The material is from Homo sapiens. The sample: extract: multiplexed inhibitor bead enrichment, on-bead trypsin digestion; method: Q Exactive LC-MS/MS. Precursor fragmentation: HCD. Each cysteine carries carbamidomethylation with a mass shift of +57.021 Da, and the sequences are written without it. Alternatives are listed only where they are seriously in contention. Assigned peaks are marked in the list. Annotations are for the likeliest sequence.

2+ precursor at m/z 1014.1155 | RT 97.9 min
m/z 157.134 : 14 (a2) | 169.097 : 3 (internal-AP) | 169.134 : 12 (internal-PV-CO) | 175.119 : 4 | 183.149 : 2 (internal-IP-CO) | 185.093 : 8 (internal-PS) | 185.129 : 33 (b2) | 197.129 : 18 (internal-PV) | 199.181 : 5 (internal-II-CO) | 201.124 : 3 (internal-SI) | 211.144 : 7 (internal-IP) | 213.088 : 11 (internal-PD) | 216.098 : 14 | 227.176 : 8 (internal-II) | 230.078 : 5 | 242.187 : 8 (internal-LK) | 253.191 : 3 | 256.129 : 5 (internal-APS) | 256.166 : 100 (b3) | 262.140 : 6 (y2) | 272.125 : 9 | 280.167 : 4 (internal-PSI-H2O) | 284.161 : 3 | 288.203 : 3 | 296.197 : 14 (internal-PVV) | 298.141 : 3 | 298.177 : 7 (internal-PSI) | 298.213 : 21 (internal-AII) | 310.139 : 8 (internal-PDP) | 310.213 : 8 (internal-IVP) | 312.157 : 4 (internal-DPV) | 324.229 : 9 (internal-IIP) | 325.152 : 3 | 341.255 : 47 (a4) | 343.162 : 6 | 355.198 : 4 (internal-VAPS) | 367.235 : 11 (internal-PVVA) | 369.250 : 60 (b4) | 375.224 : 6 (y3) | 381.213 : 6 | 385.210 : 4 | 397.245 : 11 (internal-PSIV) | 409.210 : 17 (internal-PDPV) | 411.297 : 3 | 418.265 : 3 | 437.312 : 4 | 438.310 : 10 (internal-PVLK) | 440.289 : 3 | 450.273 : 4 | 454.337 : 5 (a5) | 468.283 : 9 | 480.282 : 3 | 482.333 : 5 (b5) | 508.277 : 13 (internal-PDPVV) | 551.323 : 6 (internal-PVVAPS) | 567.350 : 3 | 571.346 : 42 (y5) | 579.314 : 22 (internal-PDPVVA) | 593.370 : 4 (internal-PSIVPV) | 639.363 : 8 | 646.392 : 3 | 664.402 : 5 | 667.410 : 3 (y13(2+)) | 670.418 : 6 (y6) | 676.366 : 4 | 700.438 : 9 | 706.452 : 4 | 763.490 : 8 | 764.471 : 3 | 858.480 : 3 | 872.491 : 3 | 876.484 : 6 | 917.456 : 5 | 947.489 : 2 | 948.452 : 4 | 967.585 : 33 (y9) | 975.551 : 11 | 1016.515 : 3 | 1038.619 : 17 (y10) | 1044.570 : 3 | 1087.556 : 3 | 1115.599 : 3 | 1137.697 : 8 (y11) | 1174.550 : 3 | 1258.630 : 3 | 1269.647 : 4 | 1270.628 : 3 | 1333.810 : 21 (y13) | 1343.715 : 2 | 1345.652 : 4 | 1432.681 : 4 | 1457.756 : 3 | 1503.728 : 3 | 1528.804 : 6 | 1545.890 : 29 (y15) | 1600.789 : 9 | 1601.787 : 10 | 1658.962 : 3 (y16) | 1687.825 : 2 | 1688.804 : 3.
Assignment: LAAIIPDPVVAPSIVPVLKD 0.99
Molecular formula: C96H163N21O26
Monoisotopic mass: 2026.2078 Da
Taxon: Homo sapiens
Precursor neutral mass: 2026.216 Da
Stretches of unproven order: L1-A2, P6-D7, P8-V9, P12-I14, P16-V17, K19-D20